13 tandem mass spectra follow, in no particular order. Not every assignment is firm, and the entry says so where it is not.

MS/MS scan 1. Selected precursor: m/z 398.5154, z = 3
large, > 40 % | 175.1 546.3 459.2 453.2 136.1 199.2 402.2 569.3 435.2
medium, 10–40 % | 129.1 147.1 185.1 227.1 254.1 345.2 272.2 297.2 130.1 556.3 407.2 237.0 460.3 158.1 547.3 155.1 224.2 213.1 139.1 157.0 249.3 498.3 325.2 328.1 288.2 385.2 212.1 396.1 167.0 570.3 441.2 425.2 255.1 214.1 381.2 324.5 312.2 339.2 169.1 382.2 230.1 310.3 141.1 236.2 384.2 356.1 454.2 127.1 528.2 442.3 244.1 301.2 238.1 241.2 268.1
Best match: S[+79.9663]PSAAGPSGGGLR
How sure: likely
Close rivals: SPS[+79.9663]AAGPSGGGLR (unlikely)
Too few site-determining ions to place the modification firmly.
Source protein: Sphingosine 1-phosphate receptor 5 (S1pr5, Q91X56); Measured neutral mass: 1192.524 Da
Assigned peaks (best match): 175.1 [y1] | 288.2 [y2] | 345.2 [y3] | 402.2 [y4] | 459.2 [y5] | 546.3 [y6] | 425.2 [b10^2] | 157.0 [y1-18] | 158.1 [y1-17] | 328.1 [y3-17] | 384.2 [y4-18] | 385.2 [y4-17] | 441.2 [y5-18] | 167.0 [b2-98] | 254.1 [b3-98] | 396.1 [b5-98] | 227.1 [b6-98^2] | 237.0 [a2] | 460.3 [y5 13C] | 547.3 [y6 13C]

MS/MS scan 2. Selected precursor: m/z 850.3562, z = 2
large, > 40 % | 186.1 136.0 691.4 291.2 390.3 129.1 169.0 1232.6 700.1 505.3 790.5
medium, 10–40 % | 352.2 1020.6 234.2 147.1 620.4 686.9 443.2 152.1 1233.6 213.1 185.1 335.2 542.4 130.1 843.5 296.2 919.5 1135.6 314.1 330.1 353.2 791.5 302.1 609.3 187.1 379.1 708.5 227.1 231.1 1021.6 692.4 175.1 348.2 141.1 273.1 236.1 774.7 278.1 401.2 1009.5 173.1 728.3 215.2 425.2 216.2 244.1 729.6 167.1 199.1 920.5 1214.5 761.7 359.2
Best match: GQTT[+79.9663]PDTEVADDVGSK
How sure: likely
Close rivals: GQT[+79.9663]TPDTEVADDVGSK (unlikely)
Too few site-determining ions to place the modification firmly.
Source protein: Dystrophin-related protein 2 (Drp2, Q05AA6); Measured neutral mass: 1698.698 Da
Assigned peaks (best match): 147.1 [y1] | 234.2 [y2] | 291.2 [y3] | 390.3 [y4] | 505.3 [y5] | 620.4 [y6] | 691.4 [y7] | 790.5 [y8] | 919.5 [y9] | 1020.6 [y10] | 1135.6 [y11] | 1232.6 [y12] | 186.1 [b2] | 1009.5 [b9] | 129.1 [y1-18] | 273.1 [y3-18] | 1214.5 [y12-18] | 169.0 [b2-17] | 692.4 [y7 13C] | 791.5 [y8 13C] | 920.5 [y9 13C] | 1021.6 [y10 13C] | 1233.6 [y12 13C]

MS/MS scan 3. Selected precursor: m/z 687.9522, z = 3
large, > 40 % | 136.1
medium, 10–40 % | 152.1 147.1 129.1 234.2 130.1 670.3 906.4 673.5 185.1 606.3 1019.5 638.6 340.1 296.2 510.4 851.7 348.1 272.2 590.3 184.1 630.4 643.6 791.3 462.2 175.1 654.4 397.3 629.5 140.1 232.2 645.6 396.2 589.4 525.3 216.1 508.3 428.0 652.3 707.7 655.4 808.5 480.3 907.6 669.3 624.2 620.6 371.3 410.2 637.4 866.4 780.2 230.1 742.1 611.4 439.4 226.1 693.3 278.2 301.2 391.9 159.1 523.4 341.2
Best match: QTTGSGSS[+79.9663]QELDHEQYSK
How sure: possible
Close rivals: QTTGS[+79.9663]GSSQELDHEQYSK (unlikely); QTTGSGS[+79.9663]SQELDHEQYSK (unlikely)
Too few site-determining ions to place the modification firmly.
Source protein: Regulating synaptic membrane exocytosis protein 1 (Rims1, Q99NE5); Measured neutral mass: 2060.835 Da
Assigned peaks (best match): 147.1 [y1] | 234.2 [y2] | 397.3 [y3] | 525.3 [y4] | 654.4 [y5] | 791.3 [y6] | 396.2 [y6^2] | 906.4 [y7] | 1019.5 [y8] | 510.4 [y8^2] | 230.1 [b2] | 129.1 [y1-18] | 216.1 [y2-18] | 508.3 [y4-17] | 673.5 [y11-98^2] | 136.1 [immonium Y] | 907.6 [y7 13C]

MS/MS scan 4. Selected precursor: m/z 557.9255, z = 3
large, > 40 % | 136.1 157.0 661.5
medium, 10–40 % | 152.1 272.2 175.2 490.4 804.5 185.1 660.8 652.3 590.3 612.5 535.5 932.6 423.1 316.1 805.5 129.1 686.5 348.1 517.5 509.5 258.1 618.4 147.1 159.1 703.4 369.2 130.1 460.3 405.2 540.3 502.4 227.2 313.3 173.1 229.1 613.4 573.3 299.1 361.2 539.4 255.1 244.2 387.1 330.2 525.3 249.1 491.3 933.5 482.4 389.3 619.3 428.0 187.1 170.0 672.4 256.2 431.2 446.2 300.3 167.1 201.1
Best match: unidentified
Measured neutral mass: 1670.755 Da

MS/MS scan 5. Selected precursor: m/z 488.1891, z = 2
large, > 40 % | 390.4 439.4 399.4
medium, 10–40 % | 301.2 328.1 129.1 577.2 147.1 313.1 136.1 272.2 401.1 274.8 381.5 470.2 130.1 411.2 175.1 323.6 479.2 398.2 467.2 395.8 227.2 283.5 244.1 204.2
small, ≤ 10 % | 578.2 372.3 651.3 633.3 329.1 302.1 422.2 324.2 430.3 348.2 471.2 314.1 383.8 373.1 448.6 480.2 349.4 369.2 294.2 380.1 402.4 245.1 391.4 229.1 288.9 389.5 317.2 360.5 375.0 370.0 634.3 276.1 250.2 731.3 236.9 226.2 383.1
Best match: unknown
Measured neutral mass: 974.364 Da

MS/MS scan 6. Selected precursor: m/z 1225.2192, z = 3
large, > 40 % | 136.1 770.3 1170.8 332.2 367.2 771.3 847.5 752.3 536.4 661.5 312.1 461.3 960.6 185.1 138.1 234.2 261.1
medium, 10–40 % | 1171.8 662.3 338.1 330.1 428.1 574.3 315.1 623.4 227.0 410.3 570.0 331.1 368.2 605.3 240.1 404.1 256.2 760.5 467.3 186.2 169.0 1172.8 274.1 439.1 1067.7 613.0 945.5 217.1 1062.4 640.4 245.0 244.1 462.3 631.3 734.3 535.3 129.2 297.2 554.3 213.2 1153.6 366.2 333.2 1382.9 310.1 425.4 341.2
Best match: no peptide assigned
Measured neutral mass: 3672.636 Da

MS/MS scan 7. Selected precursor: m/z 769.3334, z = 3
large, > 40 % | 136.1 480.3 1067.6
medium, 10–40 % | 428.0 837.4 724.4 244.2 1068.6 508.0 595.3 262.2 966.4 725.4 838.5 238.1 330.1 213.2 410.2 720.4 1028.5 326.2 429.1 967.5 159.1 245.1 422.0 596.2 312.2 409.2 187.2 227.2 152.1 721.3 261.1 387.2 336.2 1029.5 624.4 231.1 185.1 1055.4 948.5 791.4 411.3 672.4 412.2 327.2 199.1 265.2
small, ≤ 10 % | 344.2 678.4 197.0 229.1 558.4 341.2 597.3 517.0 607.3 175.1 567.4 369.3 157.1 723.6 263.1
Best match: S[+79.9663]PAPSSDFADAITELEDAFSR
How sure: likely
Close rivals: SPAPS[+79.9663]SDFADAITELEDAFSR (unlikely); SPAPSS[+79.9663]DFADAITELEDAFSR (unlikely)
Too few site-determining ions to place the modification firmly.
Source protein: IQ motif and SEC7 domain-containing protein 1 (Iqsec1, Q8R0S2); Measured neutral mass: 2304.978 Da
Assigned peaks (best match): 175.1 [y1] | 262.2 [y2] | 409.2 [y3] | 480.3 [y4] | 595.3 [y5] | 724.4 [y6] | 837.4 [y7] | 966.4 [y8] | 1067.6 [y9] | 265.2 [b2] | 336.2 [b3] | 607.3 [b6] | 1055.4 [b10] | 244.2 [y2-18] | 238.1 [b3-98] | 1028.5 [b11-98] | 725.4 [y6 13C] | 838.5 [y7 13C] | 1029.5 [b11-98 13C] | 1068.6 [y9 13C]

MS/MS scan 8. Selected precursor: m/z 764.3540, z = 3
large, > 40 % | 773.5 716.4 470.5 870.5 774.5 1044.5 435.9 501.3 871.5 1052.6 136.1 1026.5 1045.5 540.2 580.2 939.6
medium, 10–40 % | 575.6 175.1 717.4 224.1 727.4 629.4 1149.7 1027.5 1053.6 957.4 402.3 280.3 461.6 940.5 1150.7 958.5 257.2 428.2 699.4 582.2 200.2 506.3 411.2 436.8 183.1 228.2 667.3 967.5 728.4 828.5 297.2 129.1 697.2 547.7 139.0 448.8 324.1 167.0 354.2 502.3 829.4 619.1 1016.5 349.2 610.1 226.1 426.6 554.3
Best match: GAQADHFTESPLS[+79.9663]PGSQVQVR
How sure: confident
Monoisotopic mass: 2290.0379 Da; Precursor error: +1.0 ppm; Source protein: Alanyl-tRNA editing protein Aarsd1 (Aarsd1, Q3THG9); Measured neutral mass: 2290.040 Da; Residues the ladder does not order: G1-A2, A4-H6, P11-S13, Q19-V20
Assigned peaks: 175.1 [y1] | 402.3 [y3] | 501.3 [y4] | 629.4 [y5] | 716.4 [y6] | 773.5 [y7] | 870.5 [y8] | 435.9 [y8^2] | 129.1 [b2] | 257.2 [b3] | 580.2 [b6] | 727.4 [b7] | 828.5 [b8] | 957.4 [b9] | 1044.5 [b10] | 939.6 [y9-98] | 575.6 [y10^2 or y11-98^2] | 502.3 [y4 13C] | 717.4 [y6 13C] | 728.4 [b7 13C] | 774.5 [y7 13C] | 940.5 [y9-98 13C] | 1045.5 [b10 13C]

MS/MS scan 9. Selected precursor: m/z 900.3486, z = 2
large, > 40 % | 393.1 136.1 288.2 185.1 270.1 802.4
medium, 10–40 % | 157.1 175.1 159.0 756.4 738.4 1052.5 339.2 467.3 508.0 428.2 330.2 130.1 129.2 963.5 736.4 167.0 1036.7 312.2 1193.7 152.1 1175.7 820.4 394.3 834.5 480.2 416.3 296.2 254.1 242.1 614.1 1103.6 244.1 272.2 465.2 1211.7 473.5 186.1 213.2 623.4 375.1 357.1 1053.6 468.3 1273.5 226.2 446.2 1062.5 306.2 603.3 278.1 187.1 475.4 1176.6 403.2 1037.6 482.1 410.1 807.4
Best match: RLS[+79.9663]QS[+79.9663]SLESATSPSCS
How sure: possible
Close rivals: RLS[+79.9663]QSS[+79.9663]LESATSPSCS (unlikely); RLSQSS[+79.9663]LESATS[+79.9663]PSCS (unlikely); RLSQS[+79.9663]S[+79.9663]LESATSPSCS (unlikely)
Too few site-determining ions to place the modification firmly.
Measured neutral mass: 1798.683 Da
Assigned peaks (best match): 296.2 [y3] | 393.1 [y4] | 480.2 [y5] | 270.1 [b2] | 278.1 [y3-18] | 375.1 [y4-18] | 339.2 [b3-98] | 467.3 [b4-98] | 802.4 [b6-17] | 834.5 [b7-98] | 963.5 [b8-98] | 129.2 [a1] | 242.1 [a2] | 394.3 [y4 13C]

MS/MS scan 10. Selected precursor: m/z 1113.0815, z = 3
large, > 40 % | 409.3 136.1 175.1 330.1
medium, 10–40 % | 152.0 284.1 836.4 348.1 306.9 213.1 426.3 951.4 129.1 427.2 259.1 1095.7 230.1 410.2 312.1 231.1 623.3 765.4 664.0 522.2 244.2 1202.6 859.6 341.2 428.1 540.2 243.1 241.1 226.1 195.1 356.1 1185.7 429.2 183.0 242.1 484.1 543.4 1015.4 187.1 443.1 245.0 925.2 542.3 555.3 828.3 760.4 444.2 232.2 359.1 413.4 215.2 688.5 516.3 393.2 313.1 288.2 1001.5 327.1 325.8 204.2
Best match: no confident match
Measured neutral mass: 3336.223 Da

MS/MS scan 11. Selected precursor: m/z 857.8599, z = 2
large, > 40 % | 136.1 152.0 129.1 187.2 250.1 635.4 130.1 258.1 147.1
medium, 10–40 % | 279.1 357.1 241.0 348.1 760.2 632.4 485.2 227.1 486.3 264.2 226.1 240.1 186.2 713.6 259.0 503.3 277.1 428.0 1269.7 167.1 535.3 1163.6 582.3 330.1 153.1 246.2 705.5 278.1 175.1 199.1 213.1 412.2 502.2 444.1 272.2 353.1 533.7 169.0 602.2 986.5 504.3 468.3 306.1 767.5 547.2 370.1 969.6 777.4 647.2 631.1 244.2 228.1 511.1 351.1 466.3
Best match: T[+79.9663]PS[+79.9663]PGEQQQVQEVK
How sure: confident
Monoisotopic mass: 1713.7012 Da; Precursor error: +2.4 ppm; Source protein: Small membrane A-kinase anchor protein (Q9CPS8); Measured neutral mass: 1713.705 Da; Residues the ladder does not order: P4-E6, Q11-E12
Assigned peaks: 147.1 [y1] | 246.2 [y2] | 503.3 [y4] | 602.2 [y5] | 986.5 [y8] | 1269.7 [y11] | 635.4 [y11^2] | 767.5 [y13^2] | 279.1 [b2] | 129.1 [y1-18] | 969.6 [y8-17] | 348.1 [b3-98] | 428.0 [b3-18] | 502.2 [b5-98] | 631.1 [b6-98]

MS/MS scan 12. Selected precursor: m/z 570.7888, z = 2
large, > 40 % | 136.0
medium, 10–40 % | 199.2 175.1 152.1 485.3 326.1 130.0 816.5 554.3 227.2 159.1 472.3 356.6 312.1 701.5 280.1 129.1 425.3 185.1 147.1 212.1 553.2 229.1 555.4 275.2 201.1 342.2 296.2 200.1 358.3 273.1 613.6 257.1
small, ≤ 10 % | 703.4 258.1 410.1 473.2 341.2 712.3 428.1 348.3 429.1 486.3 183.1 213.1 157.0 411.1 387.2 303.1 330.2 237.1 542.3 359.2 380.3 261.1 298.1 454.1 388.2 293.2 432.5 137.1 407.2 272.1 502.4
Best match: LLDFS[+79.9663]PIQK
How sure: confident
Monoisotopic mass: 1139.5628 Da; Precursor error: +0.2 ppm; Source protein: X-linked retinitis pigmentosa GTPase regulator (Rpgr, Q9R0X5); Measured neutral mass: 1139.563 Da; Residues the ladder does not order: F4-S5, P6-I7
Assigned peaks: 147.1 [y1] | 275.2 [y2] | 485.3 [y4] | 227.2 [b2] | 342.2 [b3] | 129.1 [y1-18] | 554.3 [y5-98] | 701.5 [y6-98] | 816.5 [y7-98] | 199.2 [a2] | 486.3 [y4 13C]

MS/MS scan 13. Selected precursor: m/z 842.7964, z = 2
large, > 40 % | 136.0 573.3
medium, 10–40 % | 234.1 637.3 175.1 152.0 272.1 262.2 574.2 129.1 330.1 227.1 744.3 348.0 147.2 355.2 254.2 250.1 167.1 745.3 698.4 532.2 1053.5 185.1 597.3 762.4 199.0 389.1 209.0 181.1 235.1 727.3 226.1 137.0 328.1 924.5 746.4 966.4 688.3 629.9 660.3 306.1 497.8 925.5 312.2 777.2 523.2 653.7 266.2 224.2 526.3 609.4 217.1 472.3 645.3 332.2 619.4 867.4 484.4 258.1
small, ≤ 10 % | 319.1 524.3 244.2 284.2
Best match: none found
Measured neutral mass: 1683.578 Da

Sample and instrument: The origin of the sample is Mus musculus. Instrument = Orbitrap Fusion Lumos. The fragment scans are low resolution (about ±0.5 m/z).